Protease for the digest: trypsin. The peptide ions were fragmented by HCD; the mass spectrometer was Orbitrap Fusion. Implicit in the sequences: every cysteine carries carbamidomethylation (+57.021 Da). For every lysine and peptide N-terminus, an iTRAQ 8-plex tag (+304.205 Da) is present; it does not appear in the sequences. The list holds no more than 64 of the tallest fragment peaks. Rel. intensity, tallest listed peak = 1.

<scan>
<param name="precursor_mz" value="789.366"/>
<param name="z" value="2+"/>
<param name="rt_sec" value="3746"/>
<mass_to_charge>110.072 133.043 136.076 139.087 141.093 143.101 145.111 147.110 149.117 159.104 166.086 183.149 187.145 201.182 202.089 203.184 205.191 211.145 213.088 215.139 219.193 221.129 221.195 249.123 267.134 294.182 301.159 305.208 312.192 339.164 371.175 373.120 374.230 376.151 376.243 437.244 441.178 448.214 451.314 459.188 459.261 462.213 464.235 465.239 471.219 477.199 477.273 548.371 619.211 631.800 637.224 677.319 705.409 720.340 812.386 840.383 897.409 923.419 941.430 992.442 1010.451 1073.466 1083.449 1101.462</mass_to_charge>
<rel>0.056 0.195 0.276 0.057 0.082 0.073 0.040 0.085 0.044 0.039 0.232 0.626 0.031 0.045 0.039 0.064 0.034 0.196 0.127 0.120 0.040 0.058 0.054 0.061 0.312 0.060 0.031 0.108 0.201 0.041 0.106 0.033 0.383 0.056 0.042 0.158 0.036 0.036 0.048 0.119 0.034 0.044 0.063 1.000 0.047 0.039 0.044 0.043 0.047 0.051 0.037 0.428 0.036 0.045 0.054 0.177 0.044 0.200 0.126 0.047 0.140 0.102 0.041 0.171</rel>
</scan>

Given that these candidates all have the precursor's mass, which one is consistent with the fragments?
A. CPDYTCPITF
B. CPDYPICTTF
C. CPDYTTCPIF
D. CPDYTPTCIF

Result: A, CPDYTCPITF.

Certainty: 99%
Peaks accounted for: y1 (166.086), y2 (267.134), y4 (477.273), b1 (465.239), b3 (677.319), b4 (840.383), b5 (941.430), b6 (1101.462), y2-18 (249.123), y4-18 (459.261), y6-18 (720.340), b5-18 (923.419), b6-18 (1083.449), a1 (437.244), a4 (812.386), a6 (1073.466), internal PI-28 (183.149), internal IT-28 (187.145), internal PI (211.145), internal PD (213.088), internal IT (215.139), internal PIT-18 (294.182), internal PIT (312.192), internal CPI (371.175), internal PDY (376.151), internal PDYT (477.199), internal PDYTC (637.224), imm C(cam) (133.043), imm Y (136.076)